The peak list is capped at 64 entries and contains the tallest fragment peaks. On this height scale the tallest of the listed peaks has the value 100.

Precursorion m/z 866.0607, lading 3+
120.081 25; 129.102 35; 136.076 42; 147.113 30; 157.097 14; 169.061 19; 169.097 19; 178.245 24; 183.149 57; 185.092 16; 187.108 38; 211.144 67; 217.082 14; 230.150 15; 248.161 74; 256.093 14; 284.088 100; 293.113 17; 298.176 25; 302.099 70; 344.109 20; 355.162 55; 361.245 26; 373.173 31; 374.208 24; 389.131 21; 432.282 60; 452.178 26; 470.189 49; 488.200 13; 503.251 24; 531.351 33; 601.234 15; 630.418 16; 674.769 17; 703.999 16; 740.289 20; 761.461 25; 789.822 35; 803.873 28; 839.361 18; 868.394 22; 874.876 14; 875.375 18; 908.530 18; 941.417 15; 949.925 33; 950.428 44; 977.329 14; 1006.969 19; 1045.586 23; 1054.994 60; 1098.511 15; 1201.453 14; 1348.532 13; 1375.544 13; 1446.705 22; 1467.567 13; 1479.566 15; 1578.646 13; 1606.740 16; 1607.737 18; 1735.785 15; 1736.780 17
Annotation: {"b3-H2O": 284.088, "y2": 248.161, "b3": 302.099, "internal PL": 211.144, "y4": 432.282, "y18++": 1054.994, "internal PL-CO": 183.149, "b5-H2O": 470.189, "y16++ iso1": 950.428, "Y immonium": 136.076, "internal VS": 187.108, "y1-H2O": 129.102, "y16++": 949.925, "y5": 531.351, "y1": 147.113, "y14++": 803.873, "y3": 361.245, "internal SPL": 298.176, "F immonium": 120.081, "y7": 761.461, "internal PLY": 374.208, "internal PLYE": 503.251, "y9": 1045.586, "y15++": 868.394, "y13": 1446.705, "b2-H2O": 169.061, "internal VS-H2O": 169.097, "y14 iso1": 1607.737, "y8": 908.530, "y15 iso1": 1736.780, "internal YE": 293.113, "y6": 630.418, "y14": 1606.740, "internal SP": 185.092, "y16-NH3++": 941.417, "y2-H2O": 230.150, "y19++": 1098.511, "y15": 1735.785, "internal SP-CO": 157.097, "b5": 488.200}
Proposed sequence: EGDVSPLYEC[Carbamidomethyl]GDNDHFMVVALTK - almost certain
Elemental formula: C112H170N28O39S2
Monoisotopic mass: 2595.1621 Da
Mass error: -0.7 ppm
Stretches of unproven order: E1-D3, P6-L7, G11-D14

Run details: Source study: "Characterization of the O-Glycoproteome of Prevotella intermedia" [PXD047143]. Source species: Prevotella intermedia ATCC 25611 = DSM 20706. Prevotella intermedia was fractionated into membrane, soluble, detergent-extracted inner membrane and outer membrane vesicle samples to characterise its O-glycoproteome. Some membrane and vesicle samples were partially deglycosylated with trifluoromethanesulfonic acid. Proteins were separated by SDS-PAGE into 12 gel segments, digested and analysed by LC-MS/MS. Experimental condition: strain: ATCC 25611. The peptides result from digestion with trypsin. Acquisition instrument: Orbitrap Fusion Lumos.